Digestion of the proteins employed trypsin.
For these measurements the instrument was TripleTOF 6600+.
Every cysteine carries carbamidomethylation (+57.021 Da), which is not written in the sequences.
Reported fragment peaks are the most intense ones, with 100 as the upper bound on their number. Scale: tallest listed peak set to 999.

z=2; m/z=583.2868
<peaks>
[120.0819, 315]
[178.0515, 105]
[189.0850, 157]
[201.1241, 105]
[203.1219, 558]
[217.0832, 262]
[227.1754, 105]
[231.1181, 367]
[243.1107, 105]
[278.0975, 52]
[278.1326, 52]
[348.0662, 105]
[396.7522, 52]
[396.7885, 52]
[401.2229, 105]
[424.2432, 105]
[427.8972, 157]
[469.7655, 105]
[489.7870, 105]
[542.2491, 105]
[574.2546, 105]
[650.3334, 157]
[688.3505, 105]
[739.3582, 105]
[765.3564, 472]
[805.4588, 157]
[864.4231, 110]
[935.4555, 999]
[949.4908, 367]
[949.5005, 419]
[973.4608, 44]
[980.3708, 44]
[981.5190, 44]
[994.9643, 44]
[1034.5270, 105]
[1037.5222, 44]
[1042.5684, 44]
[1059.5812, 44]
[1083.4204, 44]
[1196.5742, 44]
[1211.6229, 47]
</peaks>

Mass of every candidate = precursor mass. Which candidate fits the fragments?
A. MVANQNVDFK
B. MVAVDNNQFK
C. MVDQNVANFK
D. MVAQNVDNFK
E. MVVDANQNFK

(B)

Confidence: 0.99
Peak annotations: y5 (650.3334) | y6 (765.3564) | y7 (864.4231) | y8 (935.4555) | y9 (1034.5270) | b2 (231.1181) | b4 (401.2229) | a2 (203.1219) | internal-NQ (243.1107) | imm. F (120.0819)